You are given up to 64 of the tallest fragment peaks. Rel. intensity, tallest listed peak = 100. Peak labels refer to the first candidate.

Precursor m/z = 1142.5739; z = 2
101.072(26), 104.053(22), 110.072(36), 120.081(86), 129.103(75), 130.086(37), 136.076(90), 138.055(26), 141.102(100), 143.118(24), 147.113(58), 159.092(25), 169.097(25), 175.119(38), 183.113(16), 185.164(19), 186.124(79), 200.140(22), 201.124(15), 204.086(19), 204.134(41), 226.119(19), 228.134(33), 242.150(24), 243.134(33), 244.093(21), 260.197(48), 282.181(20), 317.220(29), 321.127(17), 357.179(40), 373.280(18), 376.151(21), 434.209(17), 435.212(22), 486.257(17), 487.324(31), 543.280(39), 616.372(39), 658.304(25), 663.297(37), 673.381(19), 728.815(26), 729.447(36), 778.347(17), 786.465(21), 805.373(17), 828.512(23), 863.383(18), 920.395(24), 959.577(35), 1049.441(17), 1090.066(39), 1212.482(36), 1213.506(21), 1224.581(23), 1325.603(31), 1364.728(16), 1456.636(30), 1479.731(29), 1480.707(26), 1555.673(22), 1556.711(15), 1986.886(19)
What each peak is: y1 at 147.11, y2 at 260.20, y3 at 373.28, y4 at 487.32, y5 at 616.37, y6 at 729.45, y7 at 828.51, y8 at 959.58, y11 at 1364.73, b4 at 543.28, b5 at 658.30, b6 at 805.37, b7 at 920.40, b8 at 1049.44, b9 at 1212.48, b10 at 1325.60, b10++ at 663.30, b11 at 1456.64, b11++ at 728.82, b12 at 1555.67, b12++ at 778.35, y1-H2O at 129.10, y1-NH3 at 130.09, b2-NH3 at 282.18, internal NI-CO at 200.14, internal NI at 228.13, internal LE at 243.13, internal EN at 244.09, internal IEN at 357.18, imm M at 104.05, imm F at 120.08, imm Y at 136.08
Match: K(cam)LEDDFDEYIMVIENIIK 0.70; (cam)-KLEDDFDEYIMVIENIIK 0.05

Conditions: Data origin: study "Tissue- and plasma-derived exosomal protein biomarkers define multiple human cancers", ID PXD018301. The study covers Homo sapiens and Mus musculus. The study profiles the proteome of exosomes and exomeres from cancer cell lines, tissue explants, plasma and other bodily fluids to find pan-exosome markers and cancer-specific exosomal protein biomarkers. Sample details: strain: 4T1 (breast cancer cell line); material: exosomes from cell culture supernatant; extract: sequential ultracentrifugation, tryptic digest. Proteolysis was carried out with trypsin. The fragmentation method was HCD.